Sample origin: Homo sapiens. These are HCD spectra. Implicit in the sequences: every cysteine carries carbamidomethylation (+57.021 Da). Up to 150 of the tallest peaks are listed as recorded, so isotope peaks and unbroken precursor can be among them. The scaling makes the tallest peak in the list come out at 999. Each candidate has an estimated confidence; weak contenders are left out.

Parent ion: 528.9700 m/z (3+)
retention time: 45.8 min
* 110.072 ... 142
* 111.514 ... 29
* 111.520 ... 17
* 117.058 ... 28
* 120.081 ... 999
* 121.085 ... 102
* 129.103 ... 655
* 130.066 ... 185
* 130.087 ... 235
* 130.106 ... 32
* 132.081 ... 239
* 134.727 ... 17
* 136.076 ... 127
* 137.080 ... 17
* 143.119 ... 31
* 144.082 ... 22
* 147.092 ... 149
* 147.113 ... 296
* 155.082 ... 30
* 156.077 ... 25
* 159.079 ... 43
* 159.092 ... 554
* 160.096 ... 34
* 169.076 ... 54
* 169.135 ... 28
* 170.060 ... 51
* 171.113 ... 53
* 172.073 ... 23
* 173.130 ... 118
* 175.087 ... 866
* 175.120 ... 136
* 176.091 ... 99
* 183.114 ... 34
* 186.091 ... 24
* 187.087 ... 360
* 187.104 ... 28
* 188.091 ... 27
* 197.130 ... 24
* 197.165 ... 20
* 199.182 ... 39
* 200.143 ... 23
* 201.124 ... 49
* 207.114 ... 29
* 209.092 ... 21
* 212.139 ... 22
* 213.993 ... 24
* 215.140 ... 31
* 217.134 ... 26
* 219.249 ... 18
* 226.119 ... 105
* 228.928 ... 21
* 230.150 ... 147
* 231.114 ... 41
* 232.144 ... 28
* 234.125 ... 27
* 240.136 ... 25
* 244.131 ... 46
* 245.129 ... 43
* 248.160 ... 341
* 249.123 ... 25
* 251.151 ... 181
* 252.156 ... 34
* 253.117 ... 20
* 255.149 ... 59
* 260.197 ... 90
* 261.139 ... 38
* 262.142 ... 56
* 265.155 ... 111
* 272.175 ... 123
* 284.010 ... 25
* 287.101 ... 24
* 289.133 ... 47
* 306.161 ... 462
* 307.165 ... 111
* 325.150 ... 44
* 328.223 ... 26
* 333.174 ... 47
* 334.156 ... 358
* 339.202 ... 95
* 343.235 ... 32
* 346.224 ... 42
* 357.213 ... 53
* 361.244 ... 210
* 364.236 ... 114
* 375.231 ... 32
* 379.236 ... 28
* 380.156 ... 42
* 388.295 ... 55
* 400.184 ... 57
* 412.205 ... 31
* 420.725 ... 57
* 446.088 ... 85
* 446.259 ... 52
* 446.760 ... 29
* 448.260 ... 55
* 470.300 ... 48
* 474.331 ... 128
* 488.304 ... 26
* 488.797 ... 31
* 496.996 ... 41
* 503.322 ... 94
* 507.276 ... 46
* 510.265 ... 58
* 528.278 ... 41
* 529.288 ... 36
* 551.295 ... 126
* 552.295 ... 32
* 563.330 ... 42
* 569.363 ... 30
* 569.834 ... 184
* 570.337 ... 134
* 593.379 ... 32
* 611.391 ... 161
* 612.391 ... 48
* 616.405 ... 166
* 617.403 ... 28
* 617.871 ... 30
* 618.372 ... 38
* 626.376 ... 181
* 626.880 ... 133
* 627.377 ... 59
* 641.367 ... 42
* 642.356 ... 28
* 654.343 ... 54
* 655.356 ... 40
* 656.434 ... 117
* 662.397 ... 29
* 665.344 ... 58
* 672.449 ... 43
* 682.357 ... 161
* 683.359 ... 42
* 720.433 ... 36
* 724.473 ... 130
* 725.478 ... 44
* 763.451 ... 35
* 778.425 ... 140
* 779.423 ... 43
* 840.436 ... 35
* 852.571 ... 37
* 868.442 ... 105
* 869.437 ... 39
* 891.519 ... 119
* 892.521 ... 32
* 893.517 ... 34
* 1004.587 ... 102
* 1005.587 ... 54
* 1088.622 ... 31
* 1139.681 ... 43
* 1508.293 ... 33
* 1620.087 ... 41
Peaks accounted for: 110.072 is imm H, 120.081 is imm F, 121.085 is imm F isotope, 129.103 is y1-H2O, 130.087 is y1-NH3, 130.106 is y1-H2O isotope, 147.113 is y1, 159.092 is imm W, 160.096 is imm W isotope, 230.150 is y2-H2O, 248.160 is y2, 287.101 is int. GND, 306.161 is a2, 307.165 is a2 isotope, 328.223 is int. LLT, 334.156 is b2, 343.235 is y3-H2O, 357.213 is int. DKI, 361.244 is y3, 364.236 is int. IHL, 400.184 is int. LGND, 474.331 is y4, 569.834 is y10++, 570.337 is y10++ isotope, 593.379 is y5-H2O, 611.391 is y5, 612.391 is y5 isotope, 626.376 is y11++, 626.880 is y11++ isotope, 627.377 is y11++ 2nd isotope, 724.473 is y6, 725.478 is y6 isotope, 852.571 is y7
Potential peptides:
1) FWLGNDKIHLLTK: 0.98
Modifications: none
Elemental formula: C76H117N19O18
Error: +3.6 ppm
Explained intensity: 46%
Source protein: Fibroleukin (FGL2, Q14314)
Observed mass: 1583.888 Da
Order not shown by the fragments: F1-W2, G4-D6